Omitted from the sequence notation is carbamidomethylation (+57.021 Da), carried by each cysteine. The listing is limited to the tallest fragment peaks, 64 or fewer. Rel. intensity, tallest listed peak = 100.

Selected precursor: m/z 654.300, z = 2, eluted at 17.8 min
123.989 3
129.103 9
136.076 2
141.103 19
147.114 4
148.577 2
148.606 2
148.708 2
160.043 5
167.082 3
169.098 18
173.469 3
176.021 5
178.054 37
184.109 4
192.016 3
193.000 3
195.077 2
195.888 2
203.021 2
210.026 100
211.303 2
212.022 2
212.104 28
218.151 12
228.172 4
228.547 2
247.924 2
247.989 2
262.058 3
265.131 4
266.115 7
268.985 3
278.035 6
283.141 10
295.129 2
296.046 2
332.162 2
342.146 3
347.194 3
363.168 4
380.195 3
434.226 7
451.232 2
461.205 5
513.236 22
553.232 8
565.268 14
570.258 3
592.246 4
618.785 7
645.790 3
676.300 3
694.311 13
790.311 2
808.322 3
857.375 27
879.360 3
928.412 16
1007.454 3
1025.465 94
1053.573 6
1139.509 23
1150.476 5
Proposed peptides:
1. APNPAYEMSEAK [99%]
Modifications: none | Formula: C56H86N14O20S | Calculated mass: 1306.5864 Da | Share of listed intensity explained: 61% | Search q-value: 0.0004 | From protein: Phosphoenolpyruvate carboxylase (ppcA, Q1PXR4) | Taxon: Kuenenia stuttgartiensis | Stretches of unproven order: none
Matched peaks:
123.989 3 ?
129.103 9 y1-H2O
136.076 2 immonium Y
141.103 19 a2
147.114 4 y1
148.577 2 ?
148.606 2 ?
148.708 2 ?
160.043 5 ?
167.082 3 ?
169.098 18 b2
173.469 3 ?
176.021 5 ?
178.054 37 ?
184.109 4 int. PN-CO
192.016 3 ?
193.000 3 ?
195.077 2 ?
195.888 2 ?
203.021 2 ?
210.026 100 ?
211.303 2 ?
212.022 2 ?
212.104 28 int. PN
218.151 12 y2
228.172 4 ?
228.547 2 ?
247.924 2 ?
247.989 2 ?
262.058 3 ?
265.131 4 b3-H2O
266.115 7 b3-NH3
268.985 3 ?
278.035 6 ?
283.141 10 b3
295.129 2 ?
296.046 2 ?
332.162 2 int. PAY
342.146 3 ?
347.194 3 y3
363.168 4 b4-NH3
380.195 3 b4
434.226 7 y4
451.232 2 b5
461.205 5 int. PAYE
513.236 22 y9(2+)
553.232 8 ?
565.268 14 y5
570.258 3 y10(2+)
592.246 4 int. PAYEM
618.785 7 y11(2+)
645.790 3 precursor-NH3(2+)
676.300 3 y6-H2O
694.311 13 y6
790.311 2 ?
808.322 3 ?
857.375 27 y7
879.360 3 ?
928.412 16 y8
1007.454 3 y9-H2O
1025.465 94 y9
1053.573 6 ?
1139.509 23 y10
1150.476 5 ?

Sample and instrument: The analysed material came from Candidatus Kuenenia stuttgartensis. Sample details: run type: fraction series; strain: CSTR1; material: cell extract; extract: size exclusion fraction F18 (0.5 mL); fraction: F18. The protease used was trypsin. Acquired on Orbitrap Fusion with HCD.